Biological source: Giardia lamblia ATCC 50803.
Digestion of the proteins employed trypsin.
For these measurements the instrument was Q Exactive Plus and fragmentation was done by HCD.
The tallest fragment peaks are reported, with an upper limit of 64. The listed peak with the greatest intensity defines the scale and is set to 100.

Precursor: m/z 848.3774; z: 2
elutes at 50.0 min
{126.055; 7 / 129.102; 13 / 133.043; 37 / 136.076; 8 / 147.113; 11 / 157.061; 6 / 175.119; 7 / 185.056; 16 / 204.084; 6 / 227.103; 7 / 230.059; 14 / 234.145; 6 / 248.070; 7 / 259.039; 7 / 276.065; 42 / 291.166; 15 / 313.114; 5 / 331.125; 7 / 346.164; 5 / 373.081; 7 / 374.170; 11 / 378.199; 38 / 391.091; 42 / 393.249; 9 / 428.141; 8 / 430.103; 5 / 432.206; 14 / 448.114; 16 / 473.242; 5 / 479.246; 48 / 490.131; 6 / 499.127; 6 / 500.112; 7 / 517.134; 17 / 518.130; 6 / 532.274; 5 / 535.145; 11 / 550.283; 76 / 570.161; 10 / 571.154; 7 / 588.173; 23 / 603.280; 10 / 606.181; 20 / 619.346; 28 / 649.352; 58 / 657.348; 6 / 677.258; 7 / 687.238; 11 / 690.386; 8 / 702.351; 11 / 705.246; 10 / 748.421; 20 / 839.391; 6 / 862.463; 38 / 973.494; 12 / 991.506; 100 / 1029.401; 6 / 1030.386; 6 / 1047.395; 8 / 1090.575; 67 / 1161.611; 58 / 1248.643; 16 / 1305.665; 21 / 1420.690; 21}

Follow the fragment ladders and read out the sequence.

Precursor m/z 848.3774 at 2+ works out to 1694.740 Da neutral mass.

y series, reading in from the C-terminus, initial value water plus a proton (19.018):
y1 147.113: +128.095 = K
y2 234.145: +87.032 = S
y3 291.166: +57.021 = G
y4 378.199: +87.033 = S
y5 479.246: +101.047 = T
y6 550.283: +71.037 = A
y7 649.352: +99.069 = V
y8 748.421: +99.069 = V
y9 862.463: +114.042 = N
y10 991.506: +129.043 = E
y11 1090.575: +99.069 = V
y12 1161.611: +71.036 = A
y13 1248.643: +87.032 = S
y14 1305.665: +57.022 = G
y15 1420.690: +115.025 = D
End of the y ladder to MH+: 275.06 = maybe C(+57.02) + D; order not shown

b ions: N-terminus first, starting mass one proton (1.007):
b2 276.065: +275.058 = maybe C(+57.02) + D; order not shown
b3 391.091: +115.026 = D
b4 448.114: +57.023 = G
b5 535.145: +87.031 = S
b6 606.181: +71.036 = A
b7 705.246: +99.065 = V
b? 1047.395: +342.149 = an open gap

The steps fix <gap 275.058>DGSAVENVVATSGSK, where a mass stands for residues that they leave open.

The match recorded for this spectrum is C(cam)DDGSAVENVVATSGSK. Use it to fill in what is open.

C(cam)D accounts for the 275.058 gap (calc. 275.058).
Whole peptide: calculated 1694.742 Da, measured 1694.740.

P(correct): 99%
Assignments:
y10: 991.506
y6: 550.283
y11: 1090.575
y7: 649.352
y12: 1161.611
y5: 479.246
b2: 276.065
b3: 391.091
y4: 378.199
y9: 862.463
a1: 133.043
b6-18: 588.173
y14: 1305.665
y15: 1420.690
y8: 748.421
b6: 606.181
b5-18: 517.134
b4: 448.114
y13: 1248.643
y3: 291.166
y1-18: 129.102
y10-18: 973.494
b7-18: 687.238
b5: 535.145
y1: 147.113
b7: 705.246
b10: 1047.395
int(DGSA): 331.125
a2: 248.070
b3-18: 373.081
a7: 677.258
b10-17: 1030.386
y2: 234.145
b10-18: 1029.401
y6-18: 532.274
b4-18: 430.103